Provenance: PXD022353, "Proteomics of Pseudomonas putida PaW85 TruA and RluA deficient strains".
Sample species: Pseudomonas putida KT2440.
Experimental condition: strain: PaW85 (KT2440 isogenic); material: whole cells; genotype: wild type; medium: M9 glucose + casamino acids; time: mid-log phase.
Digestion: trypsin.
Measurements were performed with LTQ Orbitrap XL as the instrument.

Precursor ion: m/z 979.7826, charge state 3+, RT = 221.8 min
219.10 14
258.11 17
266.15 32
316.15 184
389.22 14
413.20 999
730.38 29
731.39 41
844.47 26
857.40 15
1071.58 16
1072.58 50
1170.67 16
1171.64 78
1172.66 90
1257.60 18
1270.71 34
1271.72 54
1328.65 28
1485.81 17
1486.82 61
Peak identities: 219.10 = y2 +AE, 316.15 = y3 +P, 413.20 = y4 +P, 389.22 = b3 +FLQ, 1257.60 = b10, 258.11 = internal AGE, 266.15 = internal PPA
Proposed peptide: FLQAEMDKFFAGEEYAQAEGYVPPAE, probability 0.60